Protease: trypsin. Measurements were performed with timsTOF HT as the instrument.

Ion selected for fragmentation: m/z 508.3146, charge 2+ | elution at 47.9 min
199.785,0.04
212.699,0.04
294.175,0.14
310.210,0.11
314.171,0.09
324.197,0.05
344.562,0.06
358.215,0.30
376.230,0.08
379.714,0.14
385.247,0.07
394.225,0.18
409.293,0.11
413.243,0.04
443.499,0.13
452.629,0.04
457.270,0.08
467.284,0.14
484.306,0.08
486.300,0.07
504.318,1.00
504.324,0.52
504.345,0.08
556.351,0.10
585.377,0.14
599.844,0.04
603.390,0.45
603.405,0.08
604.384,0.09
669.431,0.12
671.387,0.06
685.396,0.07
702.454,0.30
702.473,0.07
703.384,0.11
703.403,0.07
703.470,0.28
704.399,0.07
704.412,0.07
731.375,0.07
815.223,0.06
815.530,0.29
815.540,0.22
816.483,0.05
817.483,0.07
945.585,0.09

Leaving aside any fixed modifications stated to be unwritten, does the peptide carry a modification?
No, there is none to report.

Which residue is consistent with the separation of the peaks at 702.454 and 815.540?
The distance between the peaks is 113.086, which fits the residue mass of leucine or isoleucine (L/I), 113.084.

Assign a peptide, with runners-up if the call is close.
AEIVVPIFK 0.99

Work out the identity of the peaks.
310.210 -> int(VPI), 314.171 -> b3, 358.215 -> int(PIF), 385.247 -> a4, 413.243 -> b4, 504.318 -> y4, 603.390 -> y5, 702.454 -> y6, 815.540 -> y7

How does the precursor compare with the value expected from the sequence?
Error +3.2 ppm vs. calculated m/z 508.3130.

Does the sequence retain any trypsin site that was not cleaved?
Zero missed sites.